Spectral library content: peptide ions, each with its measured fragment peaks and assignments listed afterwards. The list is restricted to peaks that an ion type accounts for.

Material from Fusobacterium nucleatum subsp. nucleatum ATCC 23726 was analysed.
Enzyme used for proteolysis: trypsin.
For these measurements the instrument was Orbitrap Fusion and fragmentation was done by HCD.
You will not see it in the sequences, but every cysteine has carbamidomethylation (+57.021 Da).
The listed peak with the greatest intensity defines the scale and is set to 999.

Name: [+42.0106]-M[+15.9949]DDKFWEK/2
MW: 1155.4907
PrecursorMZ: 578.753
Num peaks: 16
120.080 240 imm(F)
129.102 999 y1-H2O
130.086 456 y1-NH3
147.113 666 y1
159.092 146 imm(W)
258.146 367 y2-H2O
276.156 251 y2
420.111 112 b3
462.238 320 y3
546.755 545 precursor-CH4SO++
569.751 74 precursor-H2O++
609.304 347 y4
631.270 183 b5-CH4SO
695.271 139 b5
720.367 69 y5-NH3
737.398 228 y5
Probability: 99%

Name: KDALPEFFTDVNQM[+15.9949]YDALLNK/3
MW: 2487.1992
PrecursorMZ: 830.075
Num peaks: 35
217.083 122 internal TD
226.120 359 b2-H2O
227.103 523 b2-NH3
244.129 692 b2
261.156 968 y2
295.144 122 internal FF
300.155 151 internal DAL
315.171 169 b3
350.137 175 internal YDA
357.212 180 y3-NH3
374.244 453 y3
400.257 230 a4
410.239 166 b4-H2O
428.252 999 b4
463.222 140 internal FTDV
487.327 250 y4
558.362 403 y5
654.345 387 b6
673.383 397 y6
737.315 526 internal PEFFTD
801.415 563 b7
818.370 145 b14-NH3++
836.441 672 y7
919.492 212 y8-CH4SO
948.475 275 b8
983.480 333 y8
1031.506 114 b9-H2O
1047.544 117 y9-CH4SO
1094.519 129 y9-NH3
1111.549 119 y9
1161.585 204 y10-CH4SO
1164.560 638 b10
1208.572 123 y10-NH3
1225.573 189 y10
1263.628 244 b11
Probability: 99%

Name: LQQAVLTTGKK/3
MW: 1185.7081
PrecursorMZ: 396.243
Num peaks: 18
129.102 999 y1-H2O
130.086 214 y1-NH3
147.113 261 y1
225.125 101 b2-NH3
242.151 248 b2
275.208 112 y2
287.174 97 internal TGK
299.171 98 internal QAV
328.162 65 internal QQA
332.231 201 y3
370.211 243 b3
433.280 296 y4
441.248 218 b4
534.328 471 y5
629.400 66 y6-H2O
647.412 272 y6
746.473 89 y7
817.509 65 y8
Probability: 99%